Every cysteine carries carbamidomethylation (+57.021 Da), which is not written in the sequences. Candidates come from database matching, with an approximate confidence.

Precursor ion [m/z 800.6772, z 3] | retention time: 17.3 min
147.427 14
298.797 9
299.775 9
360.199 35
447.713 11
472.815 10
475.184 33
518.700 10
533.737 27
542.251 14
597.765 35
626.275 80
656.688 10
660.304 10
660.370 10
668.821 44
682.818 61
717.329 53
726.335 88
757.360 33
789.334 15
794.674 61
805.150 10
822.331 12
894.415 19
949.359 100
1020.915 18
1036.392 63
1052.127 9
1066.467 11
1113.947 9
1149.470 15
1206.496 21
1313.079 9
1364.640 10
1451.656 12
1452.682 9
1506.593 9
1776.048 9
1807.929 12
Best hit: ASGGRGGVDHGDQGLSPCCGDGGAR
Posterior probability: 0.90
Modifications: only the fixed ones
Calculated mass: 2399.0091 Da
Explained intensity: 79%
Order not shown by the fragments: A1-D9, G11-D12, P17-D21, G22-R25
Fragment annotation:
360.199  y4
949.359  y9
475.184  y9 2+
1036.392  y10
518.700  y10 2+
1149.470  y11
1206.496  y12
1506.593  y15
822.331  y16 2+
757.360  b9
894.415  b10
447.713  b10 2+
1066.467  b12
533.737  b12 2+
597.765  b13 2+
626.275  b14 2+
1364.640  b15
682.818  b15 2+
1451.656  b16
726.335  b16 2+
1020.915  b21 2+
717.329  b16-H2O 2+
794.674  precursor-H2O 3+

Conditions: Sample details: run type: standard. Peptide fragmentation: HCD. No biological sample was used; the peptides were synthesised.